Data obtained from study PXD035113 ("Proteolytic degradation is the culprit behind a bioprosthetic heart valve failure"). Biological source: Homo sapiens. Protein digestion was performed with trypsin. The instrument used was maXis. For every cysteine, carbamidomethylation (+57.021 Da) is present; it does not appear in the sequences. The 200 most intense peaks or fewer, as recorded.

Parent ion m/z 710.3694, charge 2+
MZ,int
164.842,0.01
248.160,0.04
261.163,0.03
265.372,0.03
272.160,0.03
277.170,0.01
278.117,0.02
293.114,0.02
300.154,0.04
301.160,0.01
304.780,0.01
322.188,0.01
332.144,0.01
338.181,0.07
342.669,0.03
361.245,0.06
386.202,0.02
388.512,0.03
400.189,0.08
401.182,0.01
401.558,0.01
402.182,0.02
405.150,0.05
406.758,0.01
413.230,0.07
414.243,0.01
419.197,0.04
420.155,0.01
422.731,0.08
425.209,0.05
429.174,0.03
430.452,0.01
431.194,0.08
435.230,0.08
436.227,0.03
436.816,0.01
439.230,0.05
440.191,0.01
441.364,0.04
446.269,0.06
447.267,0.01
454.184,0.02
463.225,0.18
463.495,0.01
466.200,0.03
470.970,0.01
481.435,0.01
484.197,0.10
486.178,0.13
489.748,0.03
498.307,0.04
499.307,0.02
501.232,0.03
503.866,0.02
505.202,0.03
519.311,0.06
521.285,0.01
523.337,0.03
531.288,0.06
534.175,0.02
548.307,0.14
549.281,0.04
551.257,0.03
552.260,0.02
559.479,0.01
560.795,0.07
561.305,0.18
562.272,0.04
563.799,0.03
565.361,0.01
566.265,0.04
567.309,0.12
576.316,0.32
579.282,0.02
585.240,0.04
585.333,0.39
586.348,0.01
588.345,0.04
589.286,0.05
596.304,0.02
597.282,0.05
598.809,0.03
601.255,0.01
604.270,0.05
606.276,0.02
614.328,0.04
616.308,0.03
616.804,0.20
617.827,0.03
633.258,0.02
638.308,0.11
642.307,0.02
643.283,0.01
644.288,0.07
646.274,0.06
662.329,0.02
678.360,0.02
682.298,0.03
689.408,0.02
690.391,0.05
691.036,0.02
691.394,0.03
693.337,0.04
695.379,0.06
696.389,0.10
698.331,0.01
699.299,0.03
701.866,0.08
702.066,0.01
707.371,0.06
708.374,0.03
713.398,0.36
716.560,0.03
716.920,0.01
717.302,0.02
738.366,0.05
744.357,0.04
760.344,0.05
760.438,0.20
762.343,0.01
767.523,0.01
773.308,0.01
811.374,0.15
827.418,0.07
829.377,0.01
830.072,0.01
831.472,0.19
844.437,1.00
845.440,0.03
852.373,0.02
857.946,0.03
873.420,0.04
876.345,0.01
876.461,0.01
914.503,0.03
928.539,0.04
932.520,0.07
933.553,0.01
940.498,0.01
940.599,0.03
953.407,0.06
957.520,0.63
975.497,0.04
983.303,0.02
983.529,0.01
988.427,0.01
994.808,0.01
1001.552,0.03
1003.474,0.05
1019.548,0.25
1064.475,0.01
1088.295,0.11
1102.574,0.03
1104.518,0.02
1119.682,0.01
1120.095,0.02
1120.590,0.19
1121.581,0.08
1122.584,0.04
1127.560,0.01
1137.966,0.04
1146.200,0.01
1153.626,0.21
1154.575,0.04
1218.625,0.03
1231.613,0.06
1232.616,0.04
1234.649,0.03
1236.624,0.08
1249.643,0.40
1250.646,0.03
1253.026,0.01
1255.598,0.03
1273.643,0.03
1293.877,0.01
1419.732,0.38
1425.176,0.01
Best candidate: GLEYIMQSHLTK
Estimated confidence: confident, 99%
Alternative assignments: none found
Modifications: none; Elemental formula: C63H102N16O19S; Theoretical neutral mass: 1418.7228 Da; Precursor mass error: +1.0 ppm; Cleavages seen: 10 of 11; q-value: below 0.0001; Protein match: Collagen alpha-3(VI) chain (COL6A3, P12111); Position in protein: 121-132; Neutral mass: 1418.724 Da; Order not shown by the fragments: G1-L2
Fragment ions: y_7 (844.437); y_8 (957.520); y_10 (1249.643); y_5 (585.333); prec (1419.732); y_6 (713.398); b_5 (576.316); y_10-NH3++ (616.804); y_9 (1120.590); b_4 (463.225); a_5 (548.307); int(MQSH) (484.197); prec-NH3++ (701.866); int(SHL) (338.181); y_7-NH3 (827.418); y_9++ (560.795); y_10-H2O (1231.613); y_6-H2O (695.379); y_3 (361.245); int(SHLT) (439.230); y_10-H2O 13C (1232.616); y_4 (498.307); b_10-H2O (1154.575); y_2 (248.160); b_3 (300.154); b_11 (1273.643); a_3 (272.160); y_10 13C (1250.646); y_10-H2O++ (616.308); y_9-H2O (1102.574); b_11-H2O (1255.598); y_7 13C (845.440); int(EY) (293.114); y_4 13C (499.307); b_3 13C (301.160); y_8-NH3 (940.498)